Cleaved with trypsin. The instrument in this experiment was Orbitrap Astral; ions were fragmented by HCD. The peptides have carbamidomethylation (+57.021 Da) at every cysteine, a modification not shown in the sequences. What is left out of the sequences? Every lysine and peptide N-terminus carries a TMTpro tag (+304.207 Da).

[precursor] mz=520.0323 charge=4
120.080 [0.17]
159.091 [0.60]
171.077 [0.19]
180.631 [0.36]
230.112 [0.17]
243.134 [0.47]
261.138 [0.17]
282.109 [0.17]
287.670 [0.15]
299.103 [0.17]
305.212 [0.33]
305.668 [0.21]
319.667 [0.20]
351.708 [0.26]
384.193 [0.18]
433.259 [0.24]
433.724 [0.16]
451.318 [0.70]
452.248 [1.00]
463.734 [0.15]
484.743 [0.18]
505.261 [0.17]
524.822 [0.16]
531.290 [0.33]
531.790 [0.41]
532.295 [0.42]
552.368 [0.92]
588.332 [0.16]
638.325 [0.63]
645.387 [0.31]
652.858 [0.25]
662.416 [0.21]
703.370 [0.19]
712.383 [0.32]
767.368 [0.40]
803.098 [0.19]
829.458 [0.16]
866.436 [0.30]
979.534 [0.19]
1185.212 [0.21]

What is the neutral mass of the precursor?
Applying (m/z − 1.00728) × 4 yields 2076.100 Da.

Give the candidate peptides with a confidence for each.
M[Oxidation]WEVLESTTQTK
Confidence: near certain, 99%
Runners-up: n/a

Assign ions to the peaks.
159.091 imm(W)
230.112 int. TQ
243.134 int. LE
305.212 cleaved tag
451.318 y1
452.248 b1
552.368 y2
638.325 b2
662.416 y3-H2O
703.370 b3-CH4SO
767.368 b3
866.436 b4

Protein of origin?
Spectrin beta chain, non-erythrocytic 1 (SPTBN1, Q01082), residues 1361 to 1372.

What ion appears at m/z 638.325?
The annotation at m/z 638.325 is b2, which stands for the first 2 residues (MW), charge 1+.

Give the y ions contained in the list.
y1 and y2.

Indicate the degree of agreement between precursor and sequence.
The mass error is -2.8 ppm, as the calculated m/z is 520.0337.